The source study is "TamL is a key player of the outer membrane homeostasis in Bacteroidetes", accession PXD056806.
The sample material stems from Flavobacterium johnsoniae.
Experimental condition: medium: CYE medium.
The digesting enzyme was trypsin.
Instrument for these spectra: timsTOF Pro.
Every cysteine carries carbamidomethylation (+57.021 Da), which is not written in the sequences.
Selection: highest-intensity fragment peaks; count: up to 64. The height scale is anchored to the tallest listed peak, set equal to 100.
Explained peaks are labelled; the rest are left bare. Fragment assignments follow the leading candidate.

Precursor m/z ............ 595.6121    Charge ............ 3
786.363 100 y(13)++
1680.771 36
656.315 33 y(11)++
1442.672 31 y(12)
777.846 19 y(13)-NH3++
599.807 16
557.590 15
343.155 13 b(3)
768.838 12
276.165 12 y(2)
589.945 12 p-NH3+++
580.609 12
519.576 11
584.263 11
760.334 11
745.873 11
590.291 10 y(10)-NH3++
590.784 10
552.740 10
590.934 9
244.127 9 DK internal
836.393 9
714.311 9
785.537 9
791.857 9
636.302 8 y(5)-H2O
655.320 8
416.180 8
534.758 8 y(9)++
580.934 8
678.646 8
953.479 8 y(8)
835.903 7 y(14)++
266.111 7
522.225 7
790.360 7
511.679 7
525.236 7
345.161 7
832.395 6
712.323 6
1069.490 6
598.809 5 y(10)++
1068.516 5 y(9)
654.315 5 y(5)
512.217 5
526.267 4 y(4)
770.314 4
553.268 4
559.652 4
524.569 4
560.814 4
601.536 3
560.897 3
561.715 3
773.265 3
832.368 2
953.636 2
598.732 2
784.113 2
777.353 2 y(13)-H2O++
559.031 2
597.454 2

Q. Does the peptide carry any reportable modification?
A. Nope.

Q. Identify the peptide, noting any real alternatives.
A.
* NVEMDKDNGKQYSTR - 99%

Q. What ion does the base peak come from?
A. The ion y(13)++ gives the peak at m/z 786.363; it corresponds to the last 13 residues (EMDKDNGKQYSTR), charge 2+.

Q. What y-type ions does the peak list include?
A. y2, y4, y5, y8, y9, y10, y11, y12, y13 and y14.

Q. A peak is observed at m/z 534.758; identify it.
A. What appears at m/z 534.758 is y(9)++, namely the last 9 residues (DNGKQYSTR), charge 2+.